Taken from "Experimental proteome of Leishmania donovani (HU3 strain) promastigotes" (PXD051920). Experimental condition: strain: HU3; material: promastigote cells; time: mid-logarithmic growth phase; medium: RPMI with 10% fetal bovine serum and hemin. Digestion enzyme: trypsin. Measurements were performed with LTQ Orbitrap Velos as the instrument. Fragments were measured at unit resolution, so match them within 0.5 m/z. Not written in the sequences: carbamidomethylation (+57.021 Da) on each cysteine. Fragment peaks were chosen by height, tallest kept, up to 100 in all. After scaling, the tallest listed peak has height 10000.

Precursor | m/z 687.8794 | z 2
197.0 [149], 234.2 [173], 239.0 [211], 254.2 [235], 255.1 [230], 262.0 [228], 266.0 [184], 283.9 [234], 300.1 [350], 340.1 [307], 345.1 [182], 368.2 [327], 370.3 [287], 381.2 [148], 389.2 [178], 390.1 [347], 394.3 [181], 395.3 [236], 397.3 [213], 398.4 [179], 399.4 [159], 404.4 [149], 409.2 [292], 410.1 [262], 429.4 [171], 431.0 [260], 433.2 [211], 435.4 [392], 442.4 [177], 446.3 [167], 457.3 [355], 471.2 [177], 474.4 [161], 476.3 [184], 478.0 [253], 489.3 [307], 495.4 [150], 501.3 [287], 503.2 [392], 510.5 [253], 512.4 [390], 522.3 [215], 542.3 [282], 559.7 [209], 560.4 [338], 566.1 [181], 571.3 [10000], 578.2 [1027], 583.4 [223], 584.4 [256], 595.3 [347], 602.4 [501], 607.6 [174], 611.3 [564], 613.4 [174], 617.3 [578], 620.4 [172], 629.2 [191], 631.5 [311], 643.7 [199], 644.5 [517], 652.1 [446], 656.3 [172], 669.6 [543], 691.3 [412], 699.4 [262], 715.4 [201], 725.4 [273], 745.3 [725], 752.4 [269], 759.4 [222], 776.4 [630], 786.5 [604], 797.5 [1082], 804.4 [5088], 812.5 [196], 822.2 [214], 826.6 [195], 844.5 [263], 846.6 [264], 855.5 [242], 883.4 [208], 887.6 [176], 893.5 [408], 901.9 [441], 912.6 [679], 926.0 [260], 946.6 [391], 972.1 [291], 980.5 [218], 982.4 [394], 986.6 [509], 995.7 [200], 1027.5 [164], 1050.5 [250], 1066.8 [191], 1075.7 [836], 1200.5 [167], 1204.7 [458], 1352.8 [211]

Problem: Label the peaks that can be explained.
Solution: 571.3 y4; 797.5 y6 +LL; 912.6 y7 +D; 1075.7 y8 +Y; 1204.7 y9 +E; 300.1 b3 +GIE; 578.2 b5 +YD; 691.3 b6 +L; 804.4 b7 +L; 786.5 b7-H2O; 883.4 b8-H2O

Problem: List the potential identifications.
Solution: GIEYDLLPWLR
Confidence: 99%

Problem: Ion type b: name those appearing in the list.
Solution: b3, b5, b6 and b7.

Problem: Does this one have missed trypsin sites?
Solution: No missed sites.

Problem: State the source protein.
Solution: Aldehyde reductase, putative (CGC20_2705, A0A504WXC3), residues 176 to 186; number of other genes with the same peptide: 1.

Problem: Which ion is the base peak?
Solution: The identity of the m/z 571.3 peak is y4: the last 4 residues (PWLR), charge 1+.